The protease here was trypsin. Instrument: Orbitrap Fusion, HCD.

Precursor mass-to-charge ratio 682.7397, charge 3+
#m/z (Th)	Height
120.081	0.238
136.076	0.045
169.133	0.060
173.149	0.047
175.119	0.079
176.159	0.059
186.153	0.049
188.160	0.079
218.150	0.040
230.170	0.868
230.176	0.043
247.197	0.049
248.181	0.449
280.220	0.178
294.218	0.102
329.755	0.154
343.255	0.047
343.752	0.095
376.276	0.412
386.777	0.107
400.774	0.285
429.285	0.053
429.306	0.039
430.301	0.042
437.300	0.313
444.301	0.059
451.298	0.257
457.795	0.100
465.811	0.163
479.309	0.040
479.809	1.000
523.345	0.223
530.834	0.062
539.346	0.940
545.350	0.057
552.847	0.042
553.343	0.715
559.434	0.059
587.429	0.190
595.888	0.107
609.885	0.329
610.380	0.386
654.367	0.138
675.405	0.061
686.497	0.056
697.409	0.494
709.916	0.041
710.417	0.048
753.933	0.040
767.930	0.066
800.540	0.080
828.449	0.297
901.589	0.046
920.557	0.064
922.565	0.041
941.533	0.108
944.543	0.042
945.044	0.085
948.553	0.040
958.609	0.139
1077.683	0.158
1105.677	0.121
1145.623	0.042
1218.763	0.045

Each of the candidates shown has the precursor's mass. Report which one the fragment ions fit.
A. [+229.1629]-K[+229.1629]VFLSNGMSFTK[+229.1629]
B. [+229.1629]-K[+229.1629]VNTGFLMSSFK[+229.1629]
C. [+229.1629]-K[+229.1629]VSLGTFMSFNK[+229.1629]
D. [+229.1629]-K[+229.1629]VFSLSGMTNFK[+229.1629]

B, [+229.1629]-K[+229.1629]VNTGFLMSSFK[+229.1629].

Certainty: 99%
Peak identities: {"120.081": "imm F", "230.170": "intact tag", "294.218": "b1++", "343.752": "b2++", "376.276": "y1", "400.774": "b3++", "451.298": "b4++", "479.809": "b5++", "523.345": "y2", "553.343": "b6++", "559.434": "a1", "587.429": "b1", "609.885": "b7++", "610.380": "y3", "675.405": "b8++", "686.497": "b2", "697.409": "y4", "709.916": "b9-H2O++", "710.417": "b9-H2O++ isotope", "800.540": "b3", "828.449": "y5", "901.589": "b4", "941.533": "y6", "958.609": "b5", "1077.683": "a6", "1105.677": "b6", "1145.623": "y8", "1218.763": "b7"}